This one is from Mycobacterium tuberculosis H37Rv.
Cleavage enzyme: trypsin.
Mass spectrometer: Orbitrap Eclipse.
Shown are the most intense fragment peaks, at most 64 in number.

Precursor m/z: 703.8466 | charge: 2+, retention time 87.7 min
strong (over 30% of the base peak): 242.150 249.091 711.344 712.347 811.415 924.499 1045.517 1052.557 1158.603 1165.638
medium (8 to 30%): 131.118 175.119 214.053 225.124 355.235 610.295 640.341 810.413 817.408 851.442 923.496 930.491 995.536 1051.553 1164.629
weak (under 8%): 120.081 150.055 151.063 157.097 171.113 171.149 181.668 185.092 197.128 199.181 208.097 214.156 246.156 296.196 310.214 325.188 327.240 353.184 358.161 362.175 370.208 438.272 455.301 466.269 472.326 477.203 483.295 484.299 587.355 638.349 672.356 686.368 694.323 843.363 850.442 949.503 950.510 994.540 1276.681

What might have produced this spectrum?
1. TM[Oxidation]IDIDDDLLAR - confident

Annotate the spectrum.
175.119 = y1, 185.092 = b2-CH4SO, 246.156 = y2, 249.091 = b2, 362.175 = b3, 455.301 = y4-NH3, 472.326 = y4, 477.203 = b4, 587.355 = y5, 817.408 = y7, 930.491 = y8, 1045.517 = y9, 1158.603 = y10
Probable co-eluting peptide: LQLGALVTGNTYR (2+), giving 242.150 = b2, 355.235 = b3, 483.295 = b5, 610.295 = y5, 711.344 = y6, 810.413 = y7, 923.496 = y8, 994.540 = y9, 1051.553 = y10